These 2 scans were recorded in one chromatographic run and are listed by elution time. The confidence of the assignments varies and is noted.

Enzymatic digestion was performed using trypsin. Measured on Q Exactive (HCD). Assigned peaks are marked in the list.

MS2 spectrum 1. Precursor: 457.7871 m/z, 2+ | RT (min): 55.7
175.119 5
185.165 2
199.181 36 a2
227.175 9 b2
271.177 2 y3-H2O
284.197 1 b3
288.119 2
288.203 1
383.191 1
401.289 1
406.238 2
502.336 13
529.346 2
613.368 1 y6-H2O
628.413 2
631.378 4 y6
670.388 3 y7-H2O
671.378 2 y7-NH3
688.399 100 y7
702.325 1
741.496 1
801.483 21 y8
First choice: LLGDKVAAK, moderate

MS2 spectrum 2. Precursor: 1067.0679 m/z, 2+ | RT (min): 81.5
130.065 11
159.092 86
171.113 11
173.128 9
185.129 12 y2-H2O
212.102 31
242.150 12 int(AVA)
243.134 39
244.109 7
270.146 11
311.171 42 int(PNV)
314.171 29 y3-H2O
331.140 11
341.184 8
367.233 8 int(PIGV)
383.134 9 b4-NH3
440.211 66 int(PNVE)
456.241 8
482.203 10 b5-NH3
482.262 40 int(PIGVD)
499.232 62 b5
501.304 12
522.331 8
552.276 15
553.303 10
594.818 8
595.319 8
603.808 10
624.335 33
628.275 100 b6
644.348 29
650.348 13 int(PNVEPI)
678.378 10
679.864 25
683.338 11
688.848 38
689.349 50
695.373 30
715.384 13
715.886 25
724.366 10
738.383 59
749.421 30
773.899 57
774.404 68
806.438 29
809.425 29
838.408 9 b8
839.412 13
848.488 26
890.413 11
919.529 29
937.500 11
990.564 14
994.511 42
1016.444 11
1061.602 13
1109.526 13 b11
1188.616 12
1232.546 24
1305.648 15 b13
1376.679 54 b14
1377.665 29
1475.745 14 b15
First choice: GMPNVEPIGVDPVAVAAALELA, high
Calculated mass: 2132.1187 Da